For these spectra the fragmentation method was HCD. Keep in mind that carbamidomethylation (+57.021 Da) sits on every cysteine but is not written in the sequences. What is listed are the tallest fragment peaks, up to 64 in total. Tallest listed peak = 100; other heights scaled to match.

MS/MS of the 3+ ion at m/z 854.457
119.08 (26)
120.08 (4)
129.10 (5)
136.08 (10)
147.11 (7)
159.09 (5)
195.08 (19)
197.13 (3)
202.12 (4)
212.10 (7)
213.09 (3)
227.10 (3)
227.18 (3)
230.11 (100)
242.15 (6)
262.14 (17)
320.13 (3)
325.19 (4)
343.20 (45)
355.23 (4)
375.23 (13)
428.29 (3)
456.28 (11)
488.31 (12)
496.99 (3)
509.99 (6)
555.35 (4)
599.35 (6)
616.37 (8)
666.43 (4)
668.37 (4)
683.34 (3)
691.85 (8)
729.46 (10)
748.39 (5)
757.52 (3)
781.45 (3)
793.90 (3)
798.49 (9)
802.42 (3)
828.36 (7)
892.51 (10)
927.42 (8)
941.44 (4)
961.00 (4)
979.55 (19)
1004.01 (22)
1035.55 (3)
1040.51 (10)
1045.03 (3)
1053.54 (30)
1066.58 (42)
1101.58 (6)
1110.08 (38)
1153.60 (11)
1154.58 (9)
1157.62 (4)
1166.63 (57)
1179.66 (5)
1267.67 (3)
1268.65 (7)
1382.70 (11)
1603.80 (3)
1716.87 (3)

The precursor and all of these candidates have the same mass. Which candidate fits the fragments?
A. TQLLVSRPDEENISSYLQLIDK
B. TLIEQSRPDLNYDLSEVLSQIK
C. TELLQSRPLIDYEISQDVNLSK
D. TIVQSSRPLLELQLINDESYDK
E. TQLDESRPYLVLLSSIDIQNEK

A (TQLLVSRPDEENISSYLQLIDK).

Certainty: very strong, 99%
Matched peaks: y1+ 147.11; y2+ 262.14; y3+ 375.23; y4+ 488.31; y5+ 616.37; y6+ 729.46; y7+ 892.51; y8+ 979.55; y9+ 1066.58; y10+ 1179.66; y17++ 1004.01; y18++ 1053.54; y19++ 1110.08; y20++ 1166.63; b2+ 230.11; b3+ 343.20; b4+ 456.28; b5+ 555.35; b7+ 798.49; b11+ 1268.65; b12+ 1382.70; b12++ 691.85; b13++ 748.39; y1-H2O+ 129.10; y5-NH3+ 599.35; y18-NH3++ 1045.03; y19-NH3++ 1101.58; y20-H2O++ 1157.62; b2-H2O+ 212.10; b2-NH3+ 213.09; b3-H2O+ 325.19; b7-NH3+ 781.45; b12-NH3++ 683.34; a2+ 202.12; a4+ 428.29; internal LL 227.18; internal QL 242.15; internal QLL 355.23; immonium Y 136.08